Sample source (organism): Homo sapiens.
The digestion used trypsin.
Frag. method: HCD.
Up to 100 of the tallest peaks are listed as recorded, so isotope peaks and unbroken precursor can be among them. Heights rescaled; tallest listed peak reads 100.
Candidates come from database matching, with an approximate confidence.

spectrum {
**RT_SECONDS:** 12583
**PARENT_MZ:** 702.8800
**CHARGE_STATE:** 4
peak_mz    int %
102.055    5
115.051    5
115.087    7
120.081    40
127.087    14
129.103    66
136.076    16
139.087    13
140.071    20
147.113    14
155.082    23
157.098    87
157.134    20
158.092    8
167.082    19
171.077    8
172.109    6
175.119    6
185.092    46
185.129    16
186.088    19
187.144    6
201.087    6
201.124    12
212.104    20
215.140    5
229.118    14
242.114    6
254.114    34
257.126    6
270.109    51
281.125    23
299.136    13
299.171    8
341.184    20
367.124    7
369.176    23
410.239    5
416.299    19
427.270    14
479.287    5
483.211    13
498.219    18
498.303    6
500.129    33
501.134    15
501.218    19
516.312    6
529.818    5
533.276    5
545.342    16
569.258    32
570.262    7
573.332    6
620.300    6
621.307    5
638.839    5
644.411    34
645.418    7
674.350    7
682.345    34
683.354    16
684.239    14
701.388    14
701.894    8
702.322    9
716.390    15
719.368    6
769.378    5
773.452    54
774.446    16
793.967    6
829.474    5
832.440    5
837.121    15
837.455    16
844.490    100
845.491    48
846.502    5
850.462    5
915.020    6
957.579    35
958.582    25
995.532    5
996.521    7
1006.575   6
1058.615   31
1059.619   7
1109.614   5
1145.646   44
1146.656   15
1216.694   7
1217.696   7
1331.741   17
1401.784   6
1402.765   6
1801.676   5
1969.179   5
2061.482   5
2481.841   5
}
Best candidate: GGPSPGDVEAIKNAIANASTLAEVERLK via the M+1 peak (0.90)
Explained intensity: 51%
Bonds covered: 16 of 27
Source protein: U2 small nuclear ribonucleoprotein A' (SNRPA1, P09661)
Organism: Homo sapiens
Neutral mass: 2807.491 Da (M+1 peak)
Residues whose order the peaks leave open: P5-E9, A10-K12, N13-I15, A16-N17, R26-L27
Annotation:
  844.490 y7
  129.103 y1-H2O
  773.452 y6
  270.109 int(PGD)
  845.491 y7 13C
  1145.646 y10
  957.579 y8
  644.411 y5
  569.258 int(PGDVEA)
  1058.615 y9
  958.582 y8 13C
  369.176 int(PGDV)
  281.125 b4-H2O
  212.104 b3
  416.299 y3
  498.219 int(PGDVE)
  545.342 y4
  837.455 y24³⁺ 13C
  1146.656 y10 13C
  837.121 y24³⁺
  147.113 y1
  427.270 int(AIKN)
  299.136 b4
  299.171 int(NAI)
  1217.696 y11 13C
  1059.619 y9 13C
  645.418 y5 13C
  570.262 int(PGDVEA) 13C
  1216.694 y11
  1401.784 y13
  1006.575 y19²⁺
  257.126 int(ANA)
  242.114 int(GPS)
  573.332 y10²⁺
  498.303 int(VERL)
  850.462 y16²⁺
  102.055 E immonium
  846.502 y7 13C2
  529.818 y9²⁺
  115.051 b2
  479.287 y8²⁺